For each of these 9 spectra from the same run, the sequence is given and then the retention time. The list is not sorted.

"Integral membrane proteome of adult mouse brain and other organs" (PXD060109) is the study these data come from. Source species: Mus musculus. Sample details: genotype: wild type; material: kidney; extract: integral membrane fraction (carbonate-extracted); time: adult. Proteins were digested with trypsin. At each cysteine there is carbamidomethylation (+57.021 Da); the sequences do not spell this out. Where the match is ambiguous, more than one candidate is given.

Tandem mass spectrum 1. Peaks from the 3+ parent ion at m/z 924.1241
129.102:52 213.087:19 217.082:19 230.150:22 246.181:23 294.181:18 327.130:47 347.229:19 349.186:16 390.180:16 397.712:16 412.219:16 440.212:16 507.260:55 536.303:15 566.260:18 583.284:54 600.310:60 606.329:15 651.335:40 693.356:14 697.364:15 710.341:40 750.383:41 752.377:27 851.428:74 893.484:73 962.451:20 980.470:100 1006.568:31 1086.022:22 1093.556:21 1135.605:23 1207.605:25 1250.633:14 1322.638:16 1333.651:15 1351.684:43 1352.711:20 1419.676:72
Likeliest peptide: KTQNQPPVLEDTPDNIETGSVCTKV
Confidence: 99%
Next best: none in contention
Ions assigned: 213.087 is int PD, 217.082 is int DT, 230.150 is b2, 246.181 is y2, 294.181 is int PPV, 327.130 is int PDN, 347.229 is y3, 349.186 is b6^2+, 390.180 is int CTK, 397.712 is b7^2+, 440.212 is int PDNI, 507.260 is y4, 583.284 is b5-17, 600.310 is b5, 606.329 is y5, 651.335 is int PPVLED, 693.356 is y6, 697.364 is b6, 710.341 is y13^2+, 750.383 is y7, 851.428 is y8, 893.484 is b8, 962.451 is y9-18, 980.470 is y9, 1006.568 is b9, 1086.022 is y20^2+, 1093.556 is y10, 1135.605 is b10, 1207.605 is y11, 1250.633 is b11, 1322.638 is y12, 1351.684 is b12, 1419.676 is y13
RT (min): 86.9

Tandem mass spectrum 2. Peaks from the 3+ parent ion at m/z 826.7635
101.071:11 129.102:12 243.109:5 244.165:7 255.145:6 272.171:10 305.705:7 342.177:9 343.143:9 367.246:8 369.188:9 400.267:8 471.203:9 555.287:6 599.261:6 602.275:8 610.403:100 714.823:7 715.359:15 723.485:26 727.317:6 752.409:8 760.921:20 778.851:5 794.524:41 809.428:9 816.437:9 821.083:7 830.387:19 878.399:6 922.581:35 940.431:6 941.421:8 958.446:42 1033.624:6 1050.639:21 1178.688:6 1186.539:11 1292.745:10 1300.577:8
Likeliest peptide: KDETQLDQPMNQQQALPIRPK
Confidence: 99%
Next best: none in contention
Ions assigned: 101.071 is immonium Q, 129.102 is y1-18, 243.109 is int NQ, 244.165 is y2, 305.705 is y5^2+, 343.143 is int PMN, 367.246 is int PIR, 400.267 is y3, 471.203 is int QPMN, 599.261 is int PMNQQ, 602.275 is b5, 610.403 is y5, 714.823 is b12^2+, 715.359 is b6, 723.485 is y6, 727.317 is int PMNQQQ, 752.409 is y13-17^2+, 760.921 is y13^2+, 778.851 is b13^2+, 794.524 is y7, 816.437 is y14-17^2+, 821.083 is precursor-17^3+, 830.387 is b7, 878.399 is b15^2+, 922.581 is y8, 940.431 is b8-18, 941.421 is b8-17, 958.446 is b8, 1050.639 is y9, 1178.688 is y10, 1186.539 is b10, 1292.745 is y11, 1300.577 is b11
RT (min): 72.8

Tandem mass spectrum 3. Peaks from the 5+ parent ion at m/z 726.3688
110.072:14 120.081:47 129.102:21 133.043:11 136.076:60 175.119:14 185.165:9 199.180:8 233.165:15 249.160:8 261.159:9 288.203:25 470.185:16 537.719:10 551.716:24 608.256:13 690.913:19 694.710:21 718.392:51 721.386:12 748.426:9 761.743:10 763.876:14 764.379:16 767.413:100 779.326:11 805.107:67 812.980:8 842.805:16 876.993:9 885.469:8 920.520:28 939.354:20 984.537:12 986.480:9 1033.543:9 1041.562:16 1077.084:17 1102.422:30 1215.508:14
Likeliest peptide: DPNDHTVCYLLFANQSEKDILLRPELEELR
Confidence: 99%
Next best: none in contention
Ions assigned: 110.072 is immonium H, 120.081 is immonium F, 133.043 is immonium C(cam), 136.076 is immonium Y, 175.119 is y1, 233.165 is int LF-28, 261.159 is int LF, 288.203 is y2, 470.185 is b8^2+, 551.716 is b9^2+, 608.256 is b10^2+, 690.913 is y11^2+, 694.710 is y17^3+, 718.392 is y18^3+, 748.426 is y12^2+, 767.413 is y19^3+, 779.326 is b7, 805.107 is y20^3+, 842.805 is y21^3+, 876.993 is y14^2+, 885.469 is y7, 920.520 is y15^2+, 939.354 is b8, 984.537 is y16^2+, 1041.562 is y8, 1077.084 is y18^2+, 1102.422 is b9, 1215.508 is b10
RT (min): 133.6

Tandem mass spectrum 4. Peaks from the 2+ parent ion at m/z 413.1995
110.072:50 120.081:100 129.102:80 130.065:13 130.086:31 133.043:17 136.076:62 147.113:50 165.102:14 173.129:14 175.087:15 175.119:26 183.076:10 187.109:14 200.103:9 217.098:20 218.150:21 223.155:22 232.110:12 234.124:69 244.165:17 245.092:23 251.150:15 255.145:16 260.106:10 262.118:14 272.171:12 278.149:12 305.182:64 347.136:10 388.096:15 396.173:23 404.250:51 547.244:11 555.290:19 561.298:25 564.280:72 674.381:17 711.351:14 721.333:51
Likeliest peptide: NFCVSAK
Confidence: 99%
Next best: none in contention
Ions assigned: 120.081 is immonium F, 129.102 is y1-18, 130.086 is y1-17, 133.043 is immonium C(cam), 147.113 is y1, 187.109 is int VS, 218.150 is y2, 232.110 is int CV-28, 234.124 is a2, 245.092 is b2-17, 260.106 is int CV, 262.118 is b2, 305.182 is y3, 347.136 is int CVS, 404.250 is y4, 564.280 is y5, 711.351 is y6
RT (min): 41.4

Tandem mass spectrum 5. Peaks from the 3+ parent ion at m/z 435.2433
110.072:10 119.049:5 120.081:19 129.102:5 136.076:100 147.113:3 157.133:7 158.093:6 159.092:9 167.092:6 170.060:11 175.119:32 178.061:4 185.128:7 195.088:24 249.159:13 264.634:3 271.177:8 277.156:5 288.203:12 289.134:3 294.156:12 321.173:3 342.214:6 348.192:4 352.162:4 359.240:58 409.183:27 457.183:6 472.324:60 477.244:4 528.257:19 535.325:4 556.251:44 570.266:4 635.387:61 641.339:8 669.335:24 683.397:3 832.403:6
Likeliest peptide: GHVDFIYLALR
Confidence: 99%
Next best: none in contention
Ions assigned: 110.072 is immonium H, 120.081 is immonium F, 136.076 is immonium Y, 157.133 is int LA-28, 158.093 is y1-17, 167.092 is a2, 175.119 is y1, 185.128 is int LA, 195.088 is b2, 249.159 is int IY-28, 271.177 is y2-17, 277.156 is int IY, 288.203 is y2, 294.156 is b3, 342.214 is y3-17, 348.192 is int YLA, 352.162 is int HVD, 359.240 is y3, 409.183 is b4, 472.324 is y4, 528.257 is a5, 556.251 is b5, 635.387 is y5, 641.339 is a6, 669.335 is b6, 832.403 is b7
RT (min): 114.0

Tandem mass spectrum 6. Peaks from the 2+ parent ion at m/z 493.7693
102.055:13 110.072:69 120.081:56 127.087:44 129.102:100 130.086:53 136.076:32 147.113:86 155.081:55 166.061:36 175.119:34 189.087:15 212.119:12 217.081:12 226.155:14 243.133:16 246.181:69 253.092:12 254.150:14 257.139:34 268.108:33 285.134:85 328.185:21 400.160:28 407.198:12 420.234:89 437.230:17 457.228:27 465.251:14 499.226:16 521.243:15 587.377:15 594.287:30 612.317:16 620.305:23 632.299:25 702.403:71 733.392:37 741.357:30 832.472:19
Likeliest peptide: FHDVLEVK
Confidence: 99%
Next best: none in contention
Ions assigned: 102.055 is immonium E, 110.072 is immonium H, 120.081 is immonium F, 129.102 is y1-18, 130.086 is y1-17, 147.113 is y1, 243.133 is int LE, 246.181 is y2, 253.092 is int HD, 257.139 is a2, 285.134 is b2, 328.185 is int DVL, 400.160 is b3, 420.234 is y7^2+, 457.228 is int DVLE, 499.226 is b4, 587.377 is y5, 612.317 is b5, 702.403 is y6, 741.357 is b6
RT (min): 62.2

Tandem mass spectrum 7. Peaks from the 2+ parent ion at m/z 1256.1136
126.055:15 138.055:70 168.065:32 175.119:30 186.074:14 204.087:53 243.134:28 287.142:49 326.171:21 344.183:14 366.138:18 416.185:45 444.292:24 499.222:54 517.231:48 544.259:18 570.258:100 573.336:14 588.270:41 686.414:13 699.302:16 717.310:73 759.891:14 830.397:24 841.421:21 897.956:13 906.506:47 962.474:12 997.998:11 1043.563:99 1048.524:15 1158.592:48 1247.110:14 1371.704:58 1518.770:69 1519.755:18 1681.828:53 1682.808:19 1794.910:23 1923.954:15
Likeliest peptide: [+42.0106]-MLETAELYFNVDHGYLEGLVR
Confidence: 99%
Next best: none in contention
Ions assigned: 175.119 is y1, 243.134 is int LE, 287.142 is b2, 326.171 is int LET-18, 344.183 is int LET, 416.185 is b3, 444.292 is y4, 499.222 is b4-18, 517.231 is b4, 570.258 is b5-18, 573.336 is y5, 588.270 is b5, 686.414 is y6, 699.302 is b6-18, 717.310 is b6, 759.891 is y13^2+, 830.397 is b7, 841.421 is y14^2+, 897.956 is y15^2+, 906.506 is y8, 962.474 is y16^2+, 997.998 is y17^2+, 1043.563 is y9, 1048.524 is y18^2+, 1158.592 is y10, 1247.110 is precursor-18^2+, 1371.704 is y12, 1518.770 is y13, 1681.828 is y14, 1794.910 is y15, 1923.954 is y16
RT (min): 143.8

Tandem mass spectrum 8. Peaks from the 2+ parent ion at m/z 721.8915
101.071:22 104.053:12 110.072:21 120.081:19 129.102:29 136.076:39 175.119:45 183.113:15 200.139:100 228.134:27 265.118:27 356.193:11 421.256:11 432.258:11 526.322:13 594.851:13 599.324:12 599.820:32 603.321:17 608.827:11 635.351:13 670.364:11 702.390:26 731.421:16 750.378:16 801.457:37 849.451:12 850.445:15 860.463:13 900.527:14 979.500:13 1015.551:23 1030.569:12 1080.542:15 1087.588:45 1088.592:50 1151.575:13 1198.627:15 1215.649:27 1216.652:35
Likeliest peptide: NIQGGLEWLKER
Confidence: 99%
Next best: none in contention
Ions assigned: 101.071 is immonium Q, 175.119 is y1, 200.139 is a2, 228.134 is b2, 356.193 is b3, 432.258 is y3, 599.324 is y10-18^2+, 599.820 is y10-17^2+, 731.421 is y5, 860.463 is y6, 1030.569 is y8, 1087.588 is y9, 1088.592 is y9 M+1, 1198.627 is y10-17, 1215.649 is y10, 1216.652 is y10 M+1
RT (min): 95.6

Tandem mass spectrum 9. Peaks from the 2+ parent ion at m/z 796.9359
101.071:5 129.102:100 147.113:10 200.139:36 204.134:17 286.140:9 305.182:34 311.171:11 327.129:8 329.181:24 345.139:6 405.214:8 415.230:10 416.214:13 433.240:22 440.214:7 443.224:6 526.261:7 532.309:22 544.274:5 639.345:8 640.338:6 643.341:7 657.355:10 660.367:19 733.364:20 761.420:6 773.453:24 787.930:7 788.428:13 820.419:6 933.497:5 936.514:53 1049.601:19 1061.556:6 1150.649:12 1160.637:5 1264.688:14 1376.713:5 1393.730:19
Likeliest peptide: AKENTIYLQVQTGK
Confidence: 99%
Next best: none in contention
Ions assigned: 101.071 is immonium Q, 129.102 is y1-18, 147.113 is y1, 200.139 is b2, 204.134 is y2, 305.182 is y3, 311.171 is b3-18, 327.129 is int ENT-18, 329.181 is b3, 345.139 is int ENT, 405.214 is int YLQ, 415.230 is y4-18, 416.214 is y4-17, 433.240 is y4, 443.224 is b4, 526.261 is b5-18, 532.309 is y5, 544.274 is b5, 639.345 is b6-18, 643.341 is y6-17, 657.355 is b6, 660.367 is y6, 761.420 is y13^2+, 773.453 is y7, 787.930 is precursor-18^2+, 788.428 is precursor-17^2+, 820.419 is b7, 933.497 is b8, 936.514 is y8, 1049.601 is y9, 1061.556 is b9, 1150.649 is y10, 1160.637 is b10, 1264.688 is y11, 1376.713 is y12-17, 1393.730 is y12
RT (min): 62.9